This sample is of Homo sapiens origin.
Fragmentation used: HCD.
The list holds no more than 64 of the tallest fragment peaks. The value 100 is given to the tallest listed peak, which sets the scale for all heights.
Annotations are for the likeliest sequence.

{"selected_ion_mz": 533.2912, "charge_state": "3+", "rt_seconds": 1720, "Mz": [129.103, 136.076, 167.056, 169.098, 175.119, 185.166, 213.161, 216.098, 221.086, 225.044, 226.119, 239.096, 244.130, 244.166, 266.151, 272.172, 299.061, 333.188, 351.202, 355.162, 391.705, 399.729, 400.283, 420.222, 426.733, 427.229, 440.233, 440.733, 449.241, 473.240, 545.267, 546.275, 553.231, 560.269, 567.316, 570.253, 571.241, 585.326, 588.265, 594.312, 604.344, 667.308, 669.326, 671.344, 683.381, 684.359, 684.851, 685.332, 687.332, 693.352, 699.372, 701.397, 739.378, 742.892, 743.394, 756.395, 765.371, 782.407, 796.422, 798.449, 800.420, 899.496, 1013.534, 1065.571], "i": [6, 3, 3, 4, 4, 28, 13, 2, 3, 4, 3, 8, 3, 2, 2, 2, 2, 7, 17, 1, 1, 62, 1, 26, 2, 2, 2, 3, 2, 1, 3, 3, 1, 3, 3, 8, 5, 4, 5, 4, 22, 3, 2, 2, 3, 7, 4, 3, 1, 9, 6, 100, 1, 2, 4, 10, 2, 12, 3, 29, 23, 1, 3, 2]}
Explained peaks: int(PA) at 169.098; y_1 at 175.119; a_2 at 185.166; b_2 at 213.161; int(NT) at 216.098; int(DK) at 244.130; int(PPA) at 266.151; y_3 at 333.188; y_7^2 at 351.202; b_7-18^2 at 391.705; y_8^2 at 399.729; y_4 at 420.222; b_8-18^2 at 440.233; b_8^2 at 449.241; int(KENT) at 473.240; b_5-18 at 567.316; b_5 at 585.326; y_6 at 604.344; y_7-18 at 683.381; y_13-17^2 at 684.851; y_13^2 at 693.352; b_6 at 699.372; y_7 at 701.397; y_14^2 at 742.892; y_14^2 M+1 at 743.394; b_7-18 at 782.407; y_8 at 798.449; b_7 at 800.420; y_9 at 899.496; y_10 at 1013.534; b_10 at 1065.571
Peptide: LVDKENTPPALSGTR [high]
Intensity explained: 78%; Backbone bonds with an ion: 11 of 14; Neutral mass: 1596.852 Da